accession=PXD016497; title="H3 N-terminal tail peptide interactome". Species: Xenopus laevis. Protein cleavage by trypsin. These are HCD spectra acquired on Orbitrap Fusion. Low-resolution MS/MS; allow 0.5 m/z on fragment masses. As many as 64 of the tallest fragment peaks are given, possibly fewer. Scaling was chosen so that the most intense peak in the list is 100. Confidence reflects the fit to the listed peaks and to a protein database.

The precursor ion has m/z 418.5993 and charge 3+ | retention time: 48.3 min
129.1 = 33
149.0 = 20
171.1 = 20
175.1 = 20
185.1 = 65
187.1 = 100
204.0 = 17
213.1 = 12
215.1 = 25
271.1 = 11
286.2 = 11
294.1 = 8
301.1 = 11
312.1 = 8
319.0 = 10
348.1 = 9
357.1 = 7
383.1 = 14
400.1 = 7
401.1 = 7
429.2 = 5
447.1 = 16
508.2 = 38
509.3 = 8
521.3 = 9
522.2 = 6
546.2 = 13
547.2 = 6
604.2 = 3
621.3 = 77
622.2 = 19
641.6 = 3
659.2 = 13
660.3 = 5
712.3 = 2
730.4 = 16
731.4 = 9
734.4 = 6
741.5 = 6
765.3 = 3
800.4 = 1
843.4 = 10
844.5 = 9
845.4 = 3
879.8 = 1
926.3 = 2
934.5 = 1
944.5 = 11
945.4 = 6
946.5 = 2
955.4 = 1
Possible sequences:
* VIPTLALVKDGK: 99%
Mods: none
Chemical formula: C58H104N14O16
Intensity explained: 54%
Bonds covered: 9 of 11
Precursor neutral mass: 1252.776 Da
Assignments:
mz,ion
129.1,y(1)-H2O
185.1,a(2)
187.1,y(2)-NH3
204.0,y(2)
213.1,b(2)
301.1,y(3)-H2O
319.0,y(3)
348.1,y(10)^3+
383.1,a(4)
429.2,y(4)-H2O
447.1,y(4)
521.3,y(10)^2+
546.2,y(5)
547.2,y(5) M+1
659.2,y(6)
660.3,y(6) M+1
712.3,y(7)-H2O
730.4,y(7)
731.4,y(7) M+1
843.4,y(8)
944.5,y(9)
945.4,y(9) M+1